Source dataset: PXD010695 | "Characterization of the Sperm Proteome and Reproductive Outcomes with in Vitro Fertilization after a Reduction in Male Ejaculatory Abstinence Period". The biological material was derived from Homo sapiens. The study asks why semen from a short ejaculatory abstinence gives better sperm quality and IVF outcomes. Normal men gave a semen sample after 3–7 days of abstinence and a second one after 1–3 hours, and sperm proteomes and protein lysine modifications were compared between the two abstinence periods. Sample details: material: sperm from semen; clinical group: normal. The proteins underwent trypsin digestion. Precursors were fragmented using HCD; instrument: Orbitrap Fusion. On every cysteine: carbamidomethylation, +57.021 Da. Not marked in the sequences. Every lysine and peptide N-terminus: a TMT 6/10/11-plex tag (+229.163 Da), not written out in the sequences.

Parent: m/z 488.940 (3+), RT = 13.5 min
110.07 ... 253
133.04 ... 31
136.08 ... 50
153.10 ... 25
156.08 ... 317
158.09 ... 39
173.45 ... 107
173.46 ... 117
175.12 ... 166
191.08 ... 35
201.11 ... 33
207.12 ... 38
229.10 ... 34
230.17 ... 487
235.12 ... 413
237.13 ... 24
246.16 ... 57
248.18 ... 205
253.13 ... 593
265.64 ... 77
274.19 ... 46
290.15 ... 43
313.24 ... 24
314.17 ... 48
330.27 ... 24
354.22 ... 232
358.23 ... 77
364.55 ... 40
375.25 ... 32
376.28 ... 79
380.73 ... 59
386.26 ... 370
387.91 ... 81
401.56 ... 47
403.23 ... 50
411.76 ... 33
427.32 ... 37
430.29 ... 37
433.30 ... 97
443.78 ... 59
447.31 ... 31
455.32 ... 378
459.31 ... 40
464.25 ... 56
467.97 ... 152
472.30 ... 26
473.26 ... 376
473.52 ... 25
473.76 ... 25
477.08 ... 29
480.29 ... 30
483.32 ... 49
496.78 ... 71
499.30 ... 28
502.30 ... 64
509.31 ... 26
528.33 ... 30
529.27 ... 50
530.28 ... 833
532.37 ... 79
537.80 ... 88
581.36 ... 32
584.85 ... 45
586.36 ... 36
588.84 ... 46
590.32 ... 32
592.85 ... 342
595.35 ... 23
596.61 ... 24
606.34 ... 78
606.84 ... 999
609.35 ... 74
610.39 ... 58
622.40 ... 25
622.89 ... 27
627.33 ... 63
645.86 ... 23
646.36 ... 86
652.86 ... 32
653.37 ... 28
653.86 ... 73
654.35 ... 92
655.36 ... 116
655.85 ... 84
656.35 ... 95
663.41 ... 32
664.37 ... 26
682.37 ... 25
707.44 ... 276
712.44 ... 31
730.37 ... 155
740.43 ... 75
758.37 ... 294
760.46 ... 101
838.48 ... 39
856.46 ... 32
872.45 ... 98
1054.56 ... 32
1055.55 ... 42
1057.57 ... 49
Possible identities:
1) QDGPMPKPH [99%]
Formula: C59[13C]8H107N15[15N]2O17S; Calculated monoisotopic mass: 1463.7961 Da; Matched intensity: 55%; Bonds covered: 8 of 8; Source protein: Vesicle-associated membrane protein-associated protein A (VAPA, Q9P0L0); Measured neutral mass: 1463.798 Da; Stretches of unproven order: none
Matched peaks:
m/z 110.07: immonium H
m/z 156.08: y1+
m/z 201.11: internal PM-CO
m/z 229.10: internal PM
m/z 230.17: cleaved tag
m/z 235.12: y2-H2O+
m/z 253.13: y2+
m/z 354.22: y4++
m/z 358.23: b1+
m/z 427.32: internal PK-CO
m/z 455.32: internal PK
m/z 473.26: b2+
m/z 496.78: y7++
m/z 530.28: b3+
m/z 586.36: internal MPK
m/z 606.84: b7++
m/z 610.39: y3+
m/z 627.33: b4+
m/z 707.44: y4+
m/z 730.37: a5+
m/z 758.37: b5+
m/z 838.48: y5+